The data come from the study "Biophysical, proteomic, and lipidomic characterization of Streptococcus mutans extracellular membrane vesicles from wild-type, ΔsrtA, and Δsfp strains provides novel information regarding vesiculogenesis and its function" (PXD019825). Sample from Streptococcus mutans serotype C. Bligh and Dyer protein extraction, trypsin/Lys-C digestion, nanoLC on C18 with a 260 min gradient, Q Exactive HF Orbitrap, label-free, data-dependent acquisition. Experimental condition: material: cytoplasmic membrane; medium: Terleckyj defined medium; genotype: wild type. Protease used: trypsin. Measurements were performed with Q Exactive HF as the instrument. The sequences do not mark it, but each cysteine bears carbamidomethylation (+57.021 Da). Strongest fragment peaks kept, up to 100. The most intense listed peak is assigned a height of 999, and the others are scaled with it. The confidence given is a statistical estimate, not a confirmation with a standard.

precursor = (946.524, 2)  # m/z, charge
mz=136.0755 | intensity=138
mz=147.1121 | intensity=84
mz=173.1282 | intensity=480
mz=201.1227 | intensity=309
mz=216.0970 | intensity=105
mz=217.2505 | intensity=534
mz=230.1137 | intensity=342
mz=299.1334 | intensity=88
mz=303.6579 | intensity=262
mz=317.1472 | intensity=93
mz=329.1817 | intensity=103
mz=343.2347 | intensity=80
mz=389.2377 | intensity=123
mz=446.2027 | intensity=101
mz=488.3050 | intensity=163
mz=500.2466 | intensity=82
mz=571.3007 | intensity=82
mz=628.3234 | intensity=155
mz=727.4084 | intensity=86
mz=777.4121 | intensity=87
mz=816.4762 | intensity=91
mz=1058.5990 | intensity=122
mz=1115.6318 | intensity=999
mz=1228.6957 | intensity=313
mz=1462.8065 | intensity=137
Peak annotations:
y1	147.1121
y3	389.2377
y4	488.3050
y7	816.4762
y9	1058.5990
y10	1115.6318
y11	1228.6957
y13	1462.8065
b2	201.1227
b7	777.4121
a2	173.1282
int(QS)	216.0970
int(TQ)	230.1137
int(ITN)	329.1817
Top hit: SITQSFIGEITNIVLEK
Chance of being right: 0.99
PTMs: none
Monoisotopic mass: 1891.0302 Da
Matched intensity: 67%
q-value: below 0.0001
Protein: Lactose phosphotransferase system repressor (lacR, P26422)
Protein positions: 149-165
Species: Streptococcus mutans
Observed mass: 1891.033 Da